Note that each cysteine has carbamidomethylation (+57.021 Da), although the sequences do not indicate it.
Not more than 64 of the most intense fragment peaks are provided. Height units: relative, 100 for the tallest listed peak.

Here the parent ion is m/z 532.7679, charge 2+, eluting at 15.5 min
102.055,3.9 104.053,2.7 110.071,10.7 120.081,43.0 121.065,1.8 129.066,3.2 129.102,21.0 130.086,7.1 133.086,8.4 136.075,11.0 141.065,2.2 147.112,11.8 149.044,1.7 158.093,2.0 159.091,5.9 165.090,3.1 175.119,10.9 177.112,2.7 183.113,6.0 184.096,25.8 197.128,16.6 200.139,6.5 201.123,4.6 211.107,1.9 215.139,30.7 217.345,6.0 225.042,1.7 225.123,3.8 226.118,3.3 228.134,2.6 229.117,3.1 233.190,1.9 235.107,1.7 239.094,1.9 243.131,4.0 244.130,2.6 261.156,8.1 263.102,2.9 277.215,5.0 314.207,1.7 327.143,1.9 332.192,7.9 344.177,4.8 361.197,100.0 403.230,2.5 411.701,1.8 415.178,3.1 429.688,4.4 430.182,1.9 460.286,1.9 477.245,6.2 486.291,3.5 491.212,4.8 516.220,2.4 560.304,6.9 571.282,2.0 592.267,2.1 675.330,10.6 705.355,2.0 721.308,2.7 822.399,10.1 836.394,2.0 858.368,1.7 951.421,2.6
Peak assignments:
102.055  a1
120.081  imm. F
129.102  y1-H2O
130.086  y1-NH3
147.112  y1
215.139  a2
225.123  b2-H2O
243.131  b2
244.130  y2-NH3
261.156  y2
332.192  y3
411.701  y6^2+
491.212  internal FDK[Succinyl]
560.304  y4
675.330  y5
822.399  y6
Interpretation: ELFDK[Succinyl]ANK - 99%
PTMs: succinylation on K5; Elemental formula: C47H73N11O17; Calculated monoisotopic mass: 1063.5186 Da; Precursor mass error: +2.5 ppm; Explained intensity: 37%; Backbone bonds with an ion: 6 of 7; Protein match: Transmembrane protein 256 (Tmem256, Q5F285); Residues: 39-46; Precursor neutral mass: 1063.521 Da; Order not shown by the fragments: E1-L2

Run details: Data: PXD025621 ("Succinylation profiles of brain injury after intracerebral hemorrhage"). Source organism: Mus musculus. Brain tissue lysed in urea buffer with nicotinamide and trichostatin A, trypsin-digested, succinyllysine peptides enriched with antibody beads, C18 ZipTip desalting; EASY-nLC 1200 reverse-phase gradient, Q Exactive HF(-X) data-dependent HCD, label-free quantification. Protease used: trypsin. Instrument used: Q Exactive HF. Fragmentation used: HCD.